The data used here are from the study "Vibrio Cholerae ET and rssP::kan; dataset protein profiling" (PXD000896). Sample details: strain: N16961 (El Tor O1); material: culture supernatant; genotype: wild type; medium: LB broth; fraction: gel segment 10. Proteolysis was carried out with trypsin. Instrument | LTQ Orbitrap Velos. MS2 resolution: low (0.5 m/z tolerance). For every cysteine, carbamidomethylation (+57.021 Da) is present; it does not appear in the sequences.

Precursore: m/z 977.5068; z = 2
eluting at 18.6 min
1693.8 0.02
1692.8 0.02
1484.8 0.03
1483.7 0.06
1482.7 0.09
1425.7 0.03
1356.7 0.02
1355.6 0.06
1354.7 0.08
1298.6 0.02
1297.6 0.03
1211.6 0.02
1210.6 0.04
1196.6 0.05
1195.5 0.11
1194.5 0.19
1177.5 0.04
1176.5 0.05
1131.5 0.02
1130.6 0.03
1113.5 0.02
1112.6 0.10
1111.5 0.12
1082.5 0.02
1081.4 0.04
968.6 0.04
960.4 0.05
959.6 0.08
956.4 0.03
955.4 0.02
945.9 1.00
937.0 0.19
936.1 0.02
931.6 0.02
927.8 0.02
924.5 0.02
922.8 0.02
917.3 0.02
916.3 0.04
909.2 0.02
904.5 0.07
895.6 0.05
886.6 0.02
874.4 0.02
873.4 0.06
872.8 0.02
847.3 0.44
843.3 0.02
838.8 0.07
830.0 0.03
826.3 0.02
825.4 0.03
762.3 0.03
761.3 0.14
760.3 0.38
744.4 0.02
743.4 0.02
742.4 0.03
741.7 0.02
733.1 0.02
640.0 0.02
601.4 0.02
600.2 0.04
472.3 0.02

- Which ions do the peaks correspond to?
  760.3  y(7)
873.4  y(8)
1111.5  y(10)
1210.6  y(11)
1297.6  y(12)
1354.7  y(13)
1425.7  y(14)
1482.7  y(15)
1692.8  y(17)
847.3  y(17)++
600.2  b(6)
843.3  b(9)
1081.4  b(11)
1194.5  b(12)
956.4  y(9)-H2O
825.4  b(9)-H2O
1176.5  b(12)-H2O
968.6  parent-H2O++
761.3  y(7) 13C
874.4  y(8) 13C
1082.5  b(11) 13C
1112.6  y(10) 13C
1195.5  b(12) 13C
1211.6  y(11) 13C
1298.6  y(12) 13C
1355.6  y(13) 13C
1483.7  y(15) 13C
1693.8  y(17) 13C

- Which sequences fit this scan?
  M(ox)NPIGAGSVHTLPSNTTLK (99%)

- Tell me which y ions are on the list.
  y7, y8, y10, y11, y12, y13, y14, y15 and y17.

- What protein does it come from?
  Uncharacterized protein (ERS013201_00457, A0A655V699), residues 1 to 19; the same sequence is also encoded elsewhere (other genes: 1).

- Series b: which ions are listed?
  b6, b9, b11 and b12.